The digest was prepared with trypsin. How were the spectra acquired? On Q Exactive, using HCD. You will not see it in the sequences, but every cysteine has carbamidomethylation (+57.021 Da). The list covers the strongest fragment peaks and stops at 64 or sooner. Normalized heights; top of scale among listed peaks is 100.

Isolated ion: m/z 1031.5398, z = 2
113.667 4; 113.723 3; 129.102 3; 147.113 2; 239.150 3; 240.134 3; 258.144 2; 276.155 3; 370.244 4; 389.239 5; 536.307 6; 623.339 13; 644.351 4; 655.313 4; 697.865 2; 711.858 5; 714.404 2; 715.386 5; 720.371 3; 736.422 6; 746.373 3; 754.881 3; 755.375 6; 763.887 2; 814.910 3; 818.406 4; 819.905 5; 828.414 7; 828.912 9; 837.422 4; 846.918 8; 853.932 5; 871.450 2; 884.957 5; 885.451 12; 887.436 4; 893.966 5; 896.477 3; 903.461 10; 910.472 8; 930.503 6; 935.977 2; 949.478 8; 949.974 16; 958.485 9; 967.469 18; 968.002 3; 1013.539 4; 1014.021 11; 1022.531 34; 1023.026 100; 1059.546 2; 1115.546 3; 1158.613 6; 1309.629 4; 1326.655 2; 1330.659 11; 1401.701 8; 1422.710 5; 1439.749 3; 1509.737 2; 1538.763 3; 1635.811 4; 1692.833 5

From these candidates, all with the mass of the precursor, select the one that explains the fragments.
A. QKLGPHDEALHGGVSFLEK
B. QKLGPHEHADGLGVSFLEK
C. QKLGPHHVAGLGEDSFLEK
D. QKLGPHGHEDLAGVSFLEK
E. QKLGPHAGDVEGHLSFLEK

Selected: E, QKLGPHAGDVEGHLSFLEK.

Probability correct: 0.99
Fragment ions: {"129.102": "y1-H2O", "147.113": "y1", "239.150": "b2-H2O", "240.134": "b2-NH3", "258.144": "y2-H2O", "276.155": "y2", "370.244": "b3", "389.239": "y3", "536.307": "y4", "623.339": "y5", "644.351": "b6-NH3", "655.313": "b13-NH3²⁺", "711.858": "b14-NH3²⁺", "714.404": "b7-H2O", "715.386": "b7-NH3", "720.371": "b14²⁺", "736.422": "y6", "754.881": "b15-H2O²⁺", "755.375": "b15-NH3²⁺", "763.887": "b15²⁺", "818.406": "y15²⁺", "828.414": "b16-H2O²⁺", "828.912": "b16-NH3²⁺", "837.422": "b16²⁺", "846.918": "y16²⁺", "884.957": "b17-H2O²⁺", "885.451": "b17-NH3²⁺", "887.436": "b9-NH3", "893.966": "b17²⁺", "903.461": "y17²⁺", "930.503": "y8", "949.478": "b18-H2O²⁺", "949.974": "b18-NH3²⁺", "958.485": "b18²⁺", "1022.531": "p-H2O²⁺", "1023.026": "p-NH3²⁺", "1059.546": "y9", "1115.546": "b11-NH3", "1158.613": "y10", "1309.629": "b13-NH3", "1326.655": "b13", "1330.659": "y12", "1401.701": "y13", "1422.710": "b14-NH3", "1439.749": "b14", "1509.737": "b15-NH3", "1538.763": "y14", "1635.811": "y15", "1692.833": "y16"}